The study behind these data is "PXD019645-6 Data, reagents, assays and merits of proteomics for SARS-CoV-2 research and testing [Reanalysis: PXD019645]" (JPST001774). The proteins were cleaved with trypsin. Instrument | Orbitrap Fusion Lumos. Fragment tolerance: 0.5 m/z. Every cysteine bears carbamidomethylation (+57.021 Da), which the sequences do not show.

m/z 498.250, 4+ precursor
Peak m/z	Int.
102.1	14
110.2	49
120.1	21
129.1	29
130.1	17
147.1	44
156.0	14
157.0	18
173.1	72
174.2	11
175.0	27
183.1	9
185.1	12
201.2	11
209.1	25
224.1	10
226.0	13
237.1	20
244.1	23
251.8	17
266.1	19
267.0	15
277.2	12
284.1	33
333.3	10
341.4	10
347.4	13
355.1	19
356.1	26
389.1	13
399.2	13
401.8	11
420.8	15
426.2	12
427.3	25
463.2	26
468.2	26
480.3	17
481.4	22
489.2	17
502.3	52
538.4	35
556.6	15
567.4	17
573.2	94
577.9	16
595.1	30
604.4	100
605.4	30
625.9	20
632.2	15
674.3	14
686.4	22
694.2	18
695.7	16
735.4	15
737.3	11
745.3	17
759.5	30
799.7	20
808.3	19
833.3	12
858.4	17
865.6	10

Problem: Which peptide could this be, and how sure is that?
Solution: SSSILDHHEGSGPIAFAHK
How sure: high, 99%

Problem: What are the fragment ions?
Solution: 110.2 Imm-H, 120.1 Imm-F, 129.1 y(1)-H2O, 147.1 y(1), 157.0 b(2)-H2O, 175.0 b(2), 244.1 b(3)-H2O, 251.8 y(4)(2+), 266.1 y(2)-H2O, 284.1 y(2), 355.1 y(3), 502.3 y(4), 573.2 y(5), 604.4 b(12)(2+), 625.9 y(12)(2+), 686.4 y(6), 745.3 b(15)(2+)

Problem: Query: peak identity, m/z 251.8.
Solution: At m/z 251.8 the ion is y(4)(2+), which denotes the last 4 residues (FAHK), charge 2+.

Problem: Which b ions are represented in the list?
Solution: b2, b12 and b15.

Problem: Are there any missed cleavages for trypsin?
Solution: Missed cleavages: none.